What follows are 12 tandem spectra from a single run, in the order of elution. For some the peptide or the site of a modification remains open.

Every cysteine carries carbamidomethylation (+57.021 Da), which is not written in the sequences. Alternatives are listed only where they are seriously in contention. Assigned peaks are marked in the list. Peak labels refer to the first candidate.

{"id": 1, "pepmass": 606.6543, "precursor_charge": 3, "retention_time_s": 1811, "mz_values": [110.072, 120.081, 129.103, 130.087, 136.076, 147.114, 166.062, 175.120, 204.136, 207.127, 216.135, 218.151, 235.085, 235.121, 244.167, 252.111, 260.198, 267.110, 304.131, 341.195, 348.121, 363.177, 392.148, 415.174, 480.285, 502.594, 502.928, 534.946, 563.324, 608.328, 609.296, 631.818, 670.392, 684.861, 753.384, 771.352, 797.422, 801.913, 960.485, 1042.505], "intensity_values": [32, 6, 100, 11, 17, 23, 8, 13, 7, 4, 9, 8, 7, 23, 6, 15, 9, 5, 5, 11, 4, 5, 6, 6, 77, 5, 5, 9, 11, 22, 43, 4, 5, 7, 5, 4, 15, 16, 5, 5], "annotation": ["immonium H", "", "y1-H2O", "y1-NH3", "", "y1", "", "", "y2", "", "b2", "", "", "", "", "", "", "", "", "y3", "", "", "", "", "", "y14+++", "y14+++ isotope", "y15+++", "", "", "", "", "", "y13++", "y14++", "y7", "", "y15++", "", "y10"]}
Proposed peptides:
  SKPHVNIGTIGHVDHGK and a sodium ion in place of a proton (+21.982 Da), position not fixed by the fragments (90%)
Precursor neutral mass: 1816.941 Da

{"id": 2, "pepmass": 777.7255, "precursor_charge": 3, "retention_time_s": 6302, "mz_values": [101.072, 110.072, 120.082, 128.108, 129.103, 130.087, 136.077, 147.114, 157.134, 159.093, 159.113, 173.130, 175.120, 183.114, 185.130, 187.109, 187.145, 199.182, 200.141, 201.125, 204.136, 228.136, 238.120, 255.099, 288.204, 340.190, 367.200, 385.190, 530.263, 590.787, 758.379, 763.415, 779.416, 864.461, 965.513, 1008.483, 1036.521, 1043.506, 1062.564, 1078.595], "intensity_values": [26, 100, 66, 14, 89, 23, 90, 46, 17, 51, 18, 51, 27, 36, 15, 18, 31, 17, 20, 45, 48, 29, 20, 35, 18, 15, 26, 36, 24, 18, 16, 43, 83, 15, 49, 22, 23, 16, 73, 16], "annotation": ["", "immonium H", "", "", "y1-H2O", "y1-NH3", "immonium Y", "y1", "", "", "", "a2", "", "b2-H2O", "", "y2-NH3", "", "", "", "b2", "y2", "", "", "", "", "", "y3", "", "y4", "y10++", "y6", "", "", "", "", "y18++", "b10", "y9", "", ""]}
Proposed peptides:
  VTIGNAHDDLIHDAVLDYYGK via the M+2 peak (99%)
Precursor neutral mass: 2330.155 Da (M+2 peak)

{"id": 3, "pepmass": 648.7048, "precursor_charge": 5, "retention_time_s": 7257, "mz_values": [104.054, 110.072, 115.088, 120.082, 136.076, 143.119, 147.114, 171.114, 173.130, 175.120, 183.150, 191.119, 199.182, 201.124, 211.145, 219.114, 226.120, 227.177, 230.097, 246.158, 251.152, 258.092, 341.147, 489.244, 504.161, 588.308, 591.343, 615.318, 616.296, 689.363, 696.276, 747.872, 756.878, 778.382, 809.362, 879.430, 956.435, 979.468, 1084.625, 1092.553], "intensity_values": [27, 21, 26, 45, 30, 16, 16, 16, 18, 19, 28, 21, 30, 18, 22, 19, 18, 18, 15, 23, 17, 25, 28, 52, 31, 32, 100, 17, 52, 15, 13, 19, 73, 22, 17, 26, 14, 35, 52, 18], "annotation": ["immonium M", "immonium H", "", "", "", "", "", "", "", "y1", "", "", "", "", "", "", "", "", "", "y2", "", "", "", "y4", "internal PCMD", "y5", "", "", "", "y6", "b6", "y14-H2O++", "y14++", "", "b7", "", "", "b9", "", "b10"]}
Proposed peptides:
  GEGHWEILGIMPCMDPPRDDTAATVNEAR via the M+1 peak (90%)
Precursor neutral mass: 3238.488 Da (M+1 peak)

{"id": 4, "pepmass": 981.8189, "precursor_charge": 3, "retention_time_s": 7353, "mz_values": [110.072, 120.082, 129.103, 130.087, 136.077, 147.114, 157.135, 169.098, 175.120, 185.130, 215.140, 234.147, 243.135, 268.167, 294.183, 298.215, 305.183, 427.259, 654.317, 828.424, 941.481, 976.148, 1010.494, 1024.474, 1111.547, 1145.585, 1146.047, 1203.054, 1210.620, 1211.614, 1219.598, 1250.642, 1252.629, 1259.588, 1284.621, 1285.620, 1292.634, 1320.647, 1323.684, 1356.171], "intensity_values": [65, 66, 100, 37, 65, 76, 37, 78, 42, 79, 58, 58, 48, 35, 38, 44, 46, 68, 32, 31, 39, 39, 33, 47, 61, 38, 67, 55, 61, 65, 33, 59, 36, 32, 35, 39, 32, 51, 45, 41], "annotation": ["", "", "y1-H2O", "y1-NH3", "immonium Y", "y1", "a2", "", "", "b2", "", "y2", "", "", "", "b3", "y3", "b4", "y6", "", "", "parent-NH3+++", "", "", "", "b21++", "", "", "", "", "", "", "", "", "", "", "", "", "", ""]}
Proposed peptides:
  ALLELLDESPVTPGETRPAYDGYEASK with a sodium ion in place of a proton (+21.982 Da) (unlocalised) (40%)
Precursor neutral mass: 2942.435 Da

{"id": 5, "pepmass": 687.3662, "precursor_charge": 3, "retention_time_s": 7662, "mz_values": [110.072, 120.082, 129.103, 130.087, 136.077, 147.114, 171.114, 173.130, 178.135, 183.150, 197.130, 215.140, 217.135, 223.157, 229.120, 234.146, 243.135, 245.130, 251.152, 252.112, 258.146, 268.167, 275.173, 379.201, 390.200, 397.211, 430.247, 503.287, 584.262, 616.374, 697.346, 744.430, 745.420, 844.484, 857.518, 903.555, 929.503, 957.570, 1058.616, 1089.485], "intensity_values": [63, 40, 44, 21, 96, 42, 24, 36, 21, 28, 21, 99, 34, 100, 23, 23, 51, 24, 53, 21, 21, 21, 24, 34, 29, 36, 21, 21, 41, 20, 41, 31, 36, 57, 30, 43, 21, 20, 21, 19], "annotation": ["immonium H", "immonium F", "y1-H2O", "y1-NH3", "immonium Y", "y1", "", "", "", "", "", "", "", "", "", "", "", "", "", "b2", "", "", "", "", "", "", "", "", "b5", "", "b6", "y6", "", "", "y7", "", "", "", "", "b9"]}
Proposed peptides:
  NHFNALYDNLLEQNLLK via the M+1 peak (90%)
Precursor neutral mass: 2059.077 Da (M+1 peak)

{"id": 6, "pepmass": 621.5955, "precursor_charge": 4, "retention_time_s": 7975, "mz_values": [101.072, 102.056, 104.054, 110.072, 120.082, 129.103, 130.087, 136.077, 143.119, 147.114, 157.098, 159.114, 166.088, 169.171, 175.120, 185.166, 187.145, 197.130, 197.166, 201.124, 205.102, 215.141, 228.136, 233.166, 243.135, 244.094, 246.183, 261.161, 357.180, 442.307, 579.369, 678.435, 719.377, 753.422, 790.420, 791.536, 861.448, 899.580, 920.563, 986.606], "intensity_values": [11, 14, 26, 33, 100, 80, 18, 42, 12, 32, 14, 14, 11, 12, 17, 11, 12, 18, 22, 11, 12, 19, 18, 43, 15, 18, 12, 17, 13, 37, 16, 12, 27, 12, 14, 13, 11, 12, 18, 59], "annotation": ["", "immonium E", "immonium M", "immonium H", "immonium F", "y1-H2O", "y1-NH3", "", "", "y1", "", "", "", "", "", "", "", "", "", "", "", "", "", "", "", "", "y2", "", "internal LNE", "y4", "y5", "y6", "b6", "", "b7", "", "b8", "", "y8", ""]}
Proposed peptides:
  KFITNDAATMLNELEIVHPVVK via the M+1 peak (90%)
Precursor neutral mass: 2482.353 Da (M+1 peak)

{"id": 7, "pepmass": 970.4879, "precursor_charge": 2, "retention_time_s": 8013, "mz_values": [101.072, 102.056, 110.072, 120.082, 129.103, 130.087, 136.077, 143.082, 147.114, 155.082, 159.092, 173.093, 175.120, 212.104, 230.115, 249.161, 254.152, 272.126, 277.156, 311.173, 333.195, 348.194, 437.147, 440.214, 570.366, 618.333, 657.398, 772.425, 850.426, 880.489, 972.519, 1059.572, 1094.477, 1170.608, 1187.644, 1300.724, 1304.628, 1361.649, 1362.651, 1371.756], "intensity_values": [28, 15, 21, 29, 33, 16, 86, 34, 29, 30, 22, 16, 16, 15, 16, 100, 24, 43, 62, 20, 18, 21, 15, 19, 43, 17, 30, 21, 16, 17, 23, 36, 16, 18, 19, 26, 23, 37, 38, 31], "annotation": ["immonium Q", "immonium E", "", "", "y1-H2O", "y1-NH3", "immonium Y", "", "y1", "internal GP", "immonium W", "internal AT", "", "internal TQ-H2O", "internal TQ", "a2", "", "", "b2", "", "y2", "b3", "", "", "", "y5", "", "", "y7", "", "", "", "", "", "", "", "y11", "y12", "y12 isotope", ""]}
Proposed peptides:
  YIATQGPLDETMGDLWK via the M+2 peak (90%)
Precursor neutral mass: 1938.961 Da (M+2 peak)

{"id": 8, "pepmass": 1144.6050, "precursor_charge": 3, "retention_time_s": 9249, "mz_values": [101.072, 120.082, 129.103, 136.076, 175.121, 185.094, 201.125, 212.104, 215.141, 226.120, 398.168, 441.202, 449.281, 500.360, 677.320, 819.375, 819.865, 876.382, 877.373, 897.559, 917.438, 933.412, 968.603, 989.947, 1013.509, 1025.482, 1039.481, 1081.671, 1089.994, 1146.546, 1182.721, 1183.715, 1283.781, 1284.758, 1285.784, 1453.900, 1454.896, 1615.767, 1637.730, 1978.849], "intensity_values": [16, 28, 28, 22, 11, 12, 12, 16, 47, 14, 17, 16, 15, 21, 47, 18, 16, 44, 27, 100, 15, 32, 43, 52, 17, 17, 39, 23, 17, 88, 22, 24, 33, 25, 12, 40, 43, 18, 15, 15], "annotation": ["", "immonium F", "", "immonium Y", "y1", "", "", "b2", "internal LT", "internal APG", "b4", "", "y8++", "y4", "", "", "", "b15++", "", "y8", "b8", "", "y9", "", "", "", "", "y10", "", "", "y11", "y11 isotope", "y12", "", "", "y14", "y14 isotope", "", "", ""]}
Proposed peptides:
  NPADYDKINFDDEVDLIGLTTLAPGKDVILR via the M+1 peak (90%)
Precursor neutral mass: 3430.793 Da (M+1 peak)

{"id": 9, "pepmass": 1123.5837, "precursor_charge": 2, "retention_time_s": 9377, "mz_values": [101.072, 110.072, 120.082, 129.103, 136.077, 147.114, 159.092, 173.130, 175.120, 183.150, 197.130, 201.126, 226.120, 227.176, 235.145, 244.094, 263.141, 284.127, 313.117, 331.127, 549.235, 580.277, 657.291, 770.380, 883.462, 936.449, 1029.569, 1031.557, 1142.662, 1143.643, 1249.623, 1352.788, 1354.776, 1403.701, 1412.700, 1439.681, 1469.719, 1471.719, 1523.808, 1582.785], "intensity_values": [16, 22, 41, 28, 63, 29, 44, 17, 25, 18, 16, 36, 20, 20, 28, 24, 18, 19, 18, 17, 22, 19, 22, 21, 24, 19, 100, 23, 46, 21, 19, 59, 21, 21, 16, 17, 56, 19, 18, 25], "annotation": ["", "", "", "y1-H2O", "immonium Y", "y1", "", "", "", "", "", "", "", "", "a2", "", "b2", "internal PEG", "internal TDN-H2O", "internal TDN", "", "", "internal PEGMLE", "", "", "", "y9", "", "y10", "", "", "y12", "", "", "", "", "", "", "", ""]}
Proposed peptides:
  YVTDNEGNPILPEGMLELIK via the M+1 peak (90%)
Precursor neutral mass: 2245.153 Da (M+1 peak)

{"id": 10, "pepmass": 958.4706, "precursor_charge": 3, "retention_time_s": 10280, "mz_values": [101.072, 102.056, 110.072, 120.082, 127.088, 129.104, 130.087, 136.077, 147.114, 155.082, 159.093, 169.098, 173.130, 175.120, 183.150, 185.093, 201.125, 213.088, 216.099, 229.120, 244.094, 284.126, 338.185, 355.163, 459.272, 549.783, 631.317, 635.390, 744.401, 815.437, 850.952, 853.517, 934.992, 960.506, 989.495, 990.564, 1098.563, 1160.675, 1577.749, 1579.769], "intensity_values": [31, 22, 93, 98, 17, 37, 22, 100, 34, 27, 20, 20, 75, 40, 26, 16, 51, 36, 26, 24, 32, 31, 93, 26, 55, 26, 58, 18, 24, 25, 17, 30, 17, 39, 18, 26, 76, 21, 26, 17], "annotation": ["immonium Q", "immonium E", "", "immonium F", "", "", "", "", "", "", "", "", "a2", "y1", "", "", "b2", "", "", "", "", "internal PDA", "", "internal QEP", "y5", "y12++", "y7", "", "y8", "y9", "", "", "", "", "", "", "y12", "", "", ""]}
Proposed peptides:
  SLSDLGFNLEDVLDQEPDAALGN[Deamidated]GGLGR (90%)
Mass error: +6.0 ppm
Precursor neutral mass: 2872.390 Da

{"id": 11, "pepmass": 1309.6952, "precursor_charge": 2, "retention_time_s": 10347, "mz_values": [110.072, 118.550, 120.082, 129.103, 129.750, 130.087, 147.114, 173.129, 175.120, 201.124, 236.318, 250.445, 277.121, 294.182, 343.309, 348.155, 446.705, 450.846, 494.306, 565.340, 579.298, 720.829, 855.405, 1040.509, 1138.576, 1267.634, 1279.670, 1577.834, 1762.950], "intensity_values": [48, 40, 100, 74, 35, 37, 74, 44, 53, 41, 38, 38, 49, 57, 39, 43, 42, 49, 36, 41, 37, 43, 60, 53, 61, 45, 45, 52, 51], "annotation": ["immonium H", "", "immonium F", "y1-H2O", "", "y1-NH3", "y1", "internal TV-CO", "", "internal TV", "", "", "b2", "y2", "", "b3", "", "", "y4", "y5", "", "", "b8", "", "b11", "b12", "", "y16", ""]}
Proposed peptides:
  FEALAAHDAIVEASGALNTVAASLFK via the M+2 peak (85%)
Precursor neutral mass: 2617.376 Da (M+2 peak)

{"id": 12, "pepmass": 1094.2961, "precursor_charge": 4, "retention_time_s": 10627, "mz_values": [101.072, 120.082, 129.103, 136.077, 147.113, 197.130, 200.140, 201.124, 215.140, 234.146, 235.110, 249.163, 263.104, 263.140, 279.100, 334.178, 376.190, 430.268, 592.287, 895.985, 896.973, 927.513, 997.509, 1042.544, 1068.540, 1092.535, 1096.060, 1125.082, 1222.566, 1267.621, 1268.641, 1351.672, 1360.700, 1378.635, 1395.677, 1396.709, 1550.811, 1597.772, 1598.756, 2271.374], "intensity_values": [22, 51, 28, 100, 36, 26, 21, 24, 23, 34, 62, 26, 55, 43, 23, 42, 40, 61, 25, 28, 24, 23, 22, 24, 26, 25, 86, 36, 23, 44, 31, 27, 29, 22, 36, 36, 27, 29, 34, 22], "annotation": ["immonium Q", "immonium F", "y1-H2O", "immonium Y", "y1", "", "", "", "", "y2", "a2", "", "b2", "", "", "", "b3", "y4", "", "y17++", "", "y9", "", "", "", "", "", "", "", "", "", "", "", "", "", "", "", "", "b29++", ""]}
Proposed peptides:
  DFLSADEGAEYDQVIEIDLNTLEPHINGPFTPDLATPVSK via the M+3 peak (35%)
  DFLSADEGAEYDQVIEIDLN[Deamidated]TLEPHINGPFTPDLATPVSK via the M+2 peak (15%)
  DFLSADEGAEYDQVIEIDLNTLEPHIN[Deamidated]GPFTPDLATPVSK via the M+2 peak (5%)
A deamidated peptide is hard to tell from a heavier isotope of the unmodified one.
Precursor neutral mass: 4373.155 Da (M+3 peak)

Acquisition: Species: Candida albicans. The study examines how loss of the main mitochondrial RNA-degrading complex (mtEXO) changes the mitochondrial proteome of Candida albicans. Proteins from mitochondria isolated from mutant and control strains were compared by LC-MS/MS. The sample: material: isolated mitochondria; extract: FASP trypsin digest. Protease for the digest: trypsin. Data were collected with HCD fragmentation on LTQ Orbitrap Elite.